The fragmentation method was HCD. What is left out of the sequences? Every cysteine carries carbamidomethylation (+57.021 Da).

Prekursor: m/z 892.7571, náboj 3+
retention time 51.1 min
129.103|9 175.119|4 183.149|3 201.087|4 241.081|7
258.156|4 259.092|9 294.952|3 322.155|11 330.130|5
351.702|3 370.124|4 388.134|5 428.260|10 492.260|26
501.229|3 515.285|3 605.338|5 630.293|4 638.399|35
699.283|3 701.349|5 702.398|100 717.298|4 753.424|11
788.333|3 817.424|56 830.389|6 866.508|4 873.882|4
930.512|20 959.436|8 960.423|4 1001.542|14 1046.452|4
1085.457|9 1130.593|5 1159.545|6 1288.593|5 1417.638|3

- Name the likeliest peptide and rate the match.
  SLKGEDAEESLEEEEALDPLGIM(+15.99)R
Est. probability: 0.99

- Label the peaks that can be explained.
  175.12 y1 | 201.09 AE internal | 241.08 EE-H2O internal | 258.16 y2-CH4SO | 259.09 EE internal | 322.16 y2 | 330.13 AEE internal | 351.70 y6²⁺ | 370.12 EEE-H2O internal | 388.13 EEE internal | 428.26 y4-CH4SO | 492.26 y4 | 515.29 b5 | 605.34 y5 | 638.40 y6-CH4SO | 701.35 b7 | 702.40 y6 | 753.42 y7-CH4SO | 817.42 y7 | 830.39 b8 | 866.51 y8-CH4SO | 873.88 b16²⁺ | 930.51 y8 | 959.44 b9 | 1001.54 y9 | 1130.59 y10 | 1159.55 b11 | 1288.59 b12 | 1417.64 b13

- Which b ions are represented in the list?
  b5, b7, b8, b9, b11, b12, b13 and b16.

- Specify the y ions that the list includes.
  y1, y2, y4, y5, y6, y7, y8, y9 and y10.

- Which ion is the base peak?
  What appears at m/z 702.398 is y6, namely the last 6 residues (PLGIMR), charge 1+.